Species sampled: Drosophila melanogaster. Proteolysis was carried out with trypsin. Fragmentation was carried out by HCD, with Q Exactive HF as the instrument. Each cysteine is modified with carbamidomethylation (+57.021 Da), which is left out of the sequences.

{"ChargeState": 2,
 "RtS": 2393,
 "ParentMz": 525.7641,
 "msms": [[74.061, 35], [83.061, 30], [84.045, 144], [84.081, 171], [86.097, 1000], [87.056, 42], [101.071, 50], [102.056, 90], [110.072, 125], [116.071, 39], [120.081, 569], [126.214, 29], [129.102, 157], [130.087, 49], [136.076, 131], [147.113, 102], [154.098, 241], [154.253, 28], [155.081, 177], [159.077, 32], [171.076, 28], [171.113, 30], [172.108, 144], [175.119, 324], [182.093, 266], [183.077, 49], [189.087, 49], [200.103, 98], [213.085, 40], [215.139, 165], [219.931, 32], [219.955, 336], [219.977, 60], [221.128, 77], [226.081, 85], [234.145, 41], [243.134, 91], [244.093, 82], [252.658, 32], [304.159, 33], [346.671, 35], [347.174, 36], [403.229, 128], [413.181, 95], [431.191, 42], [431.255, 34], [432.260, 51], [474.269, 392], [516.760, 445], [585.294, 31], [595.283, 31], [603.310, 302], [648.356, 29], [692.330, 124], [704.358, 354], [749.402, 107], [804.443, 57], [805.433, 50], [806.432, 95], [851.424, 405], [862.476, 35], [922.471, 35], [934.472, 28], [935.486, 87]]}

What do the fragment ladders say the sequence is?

In neutral form, the 2+ precursor at m/z 525.7641 has a mass of 1049.514 Da.

y ladder (C-terminus first), start = water + proton (19.018):
y1 175.119: +156.101 = R
y2 304.159: +129.040 = E
y3 403.229: +99.070 = V
y4 474.269: +71.040 = A
y5 603.310: +129.041 = E
y6 704.358: +101.048 = T
y7 851.424: +147.066 = F
y8 922.471: +71.047 = A
What remains between the final y ion and the whole peptide (MH+)? 128.05 = Q

b ions: N-terminus first, starting mass one proton (1.007):
b2 200.103: +199.096 = possibly A + Q
b3 347.174: +147.071 = F

The peptide matched here is QAFTEAVER; its mass is calculated as 1049.514 Da.

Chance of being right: 99%
Interpreted peaks: 74.061 imm. T | 84.045 imm. E-H2O | 101.071 a1+ | 102.056 imm. E | 120.081 imm. F | 171.113 int. AV | 172.108 a2+ | 175.119 y1+ | 182.093 b2-H2O+ | 183.077 b2-NH3+ | 200.103 b2+ | 304.159 y2+ | 347.174 b3+ | 403.229 y3+ | 431.191 b4-NH3+ | 474.269 y4+ | 516.760 parent-H2O++ | 585.294 y5-H2O+ | 603.310 y5+ | 704.358 y6+ | 851.424 y7+ | 922.471 y8+